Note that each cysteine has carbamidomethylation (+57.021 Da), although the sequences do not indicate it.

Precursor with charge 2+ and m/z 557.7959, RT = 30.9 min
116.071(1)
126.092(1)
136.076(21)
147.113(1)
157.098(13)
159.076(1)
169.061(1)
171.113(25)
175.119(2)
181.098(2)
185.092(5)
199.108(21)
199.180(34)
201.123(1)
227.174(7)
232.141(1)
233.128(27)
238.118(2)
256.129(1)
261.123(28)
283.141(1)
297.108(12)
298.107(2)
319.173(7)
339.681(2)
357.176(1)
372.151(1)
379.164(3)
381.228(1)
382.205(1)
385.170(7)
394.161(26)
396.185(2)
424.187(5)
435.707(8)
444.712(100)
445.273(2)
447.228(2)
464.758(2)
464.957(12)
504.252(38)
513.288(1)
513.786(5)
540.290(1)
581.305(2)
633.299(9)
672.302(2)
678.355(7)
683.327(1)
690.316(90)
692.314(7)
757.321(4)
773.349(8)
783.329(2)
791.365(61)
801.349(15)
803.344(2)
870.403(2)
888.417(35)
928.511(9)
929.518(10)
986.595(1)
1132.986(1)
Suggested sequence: LLPTGEGQSGR
Probability correct: 0.99
Monoisotopic mass: 1113.5778 Da; Measured neutral mass: 1113.577 Da; Residues whose order the peaks leave open: none
Annotation: 175.119 y1; 232.141 y2; 319.173 y3; 447.228 y4; 504.252 y5; 633.299 y6; 690.316 y7; 791.365 y8; 396.185 y8++; 888.417 y9; 444.712 y9++; 227.174 b2; 672.302 y7-H2O; 773.349 y8-H2O; 870.403 y9-H2O; 435.707 y9-H2O++; 199.180 a2; 159.076 internal-TG; 171.113 internal-PT-CO; 181.098 internal-PT-H2O; 199.108 internal-PT; 238.118 internal-PTG-H2O; 256.129 internal-PTG; 372.151 internal-GEGQ; 385.170 internal-PTGE

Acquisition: The material is from Homo sapiens. Acquired with HCD fragmentation.